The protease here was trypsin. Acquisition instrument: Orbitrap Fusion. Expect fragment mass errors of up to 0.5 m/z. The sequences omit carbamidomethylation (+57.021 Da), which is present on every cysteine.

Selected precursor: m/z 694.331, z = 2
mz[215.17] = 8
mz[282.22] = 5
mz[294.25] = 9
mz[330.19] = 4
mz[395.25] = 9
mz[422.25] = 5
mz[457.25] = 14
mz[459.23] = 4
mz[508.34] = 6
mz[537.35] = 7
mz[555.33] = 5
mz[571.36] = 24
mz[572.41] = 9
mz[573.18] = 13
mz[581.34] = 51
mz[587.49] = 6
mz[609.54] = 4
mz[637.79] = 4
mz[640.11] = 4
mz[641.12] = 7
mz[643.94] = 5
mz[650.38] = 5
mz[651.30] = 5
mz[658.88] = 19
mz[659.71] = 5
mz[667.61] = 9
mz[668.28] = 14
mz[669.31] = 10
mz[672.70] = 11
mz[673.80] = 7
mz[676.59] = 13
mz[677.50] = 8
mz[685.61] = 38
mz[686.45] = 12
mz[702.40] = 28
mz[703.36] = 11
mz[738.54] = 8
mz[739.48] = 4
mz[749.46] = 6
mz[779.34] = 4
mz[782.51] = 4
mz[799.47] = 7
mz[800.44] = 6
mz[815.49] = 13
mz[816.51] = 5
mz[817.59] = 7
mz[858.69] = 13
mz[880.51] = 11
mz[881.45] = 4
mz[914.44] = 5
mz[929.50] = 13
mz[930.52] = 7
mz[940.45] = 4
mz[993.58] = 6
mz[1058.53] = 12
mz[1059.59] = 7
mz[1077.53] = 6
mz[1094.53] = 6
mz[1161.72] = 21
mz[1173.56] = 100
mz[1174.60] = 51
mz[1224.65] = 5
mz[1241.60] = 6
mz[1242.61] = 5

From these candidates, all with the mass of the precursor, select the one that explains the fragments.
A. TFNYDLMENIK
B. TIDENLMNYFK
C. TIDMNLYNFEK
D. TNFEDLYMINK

Select B (TIDENLMNYFK).

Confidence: confident
Assignments: [(294.25, "y2 +FK"), (457.25, "y3 +Y"), (571.36, "y4 +N"), (702.40, "y5 +M"), (815.49, "y6 +L"), (929.50, "y7 +N"), (1058.53, "y8 +E"), (1173.56, "y9 +D"), (587.49, "y9++"), (643.94, "y10++ +I"), (215.17, "b2 +TI"), (330.19, "b3 +D"), (459.23, "b4 +E"), (573.18, "b5 +N"), (1094.53, "b9"), (1241.60, "b10 +F"), (555.33, "b5-H2O"), (668.28, "b6-H2O"), (799.47, "b7-H2O"), (914.44, "b8-NH3"), (1077.53, "b9-NH3"), (1224.65, "b10-NH3"), (685.61, "p-H2O++"), (572.41, "y4 13C"), (703.36, "y5 13C"), (816.51, "y6 13C"), (930.52, "y7 13C"), (1059.59, "y8 13C"), (1174.60, "y9 13C"), (1242.61, "b10 13C")]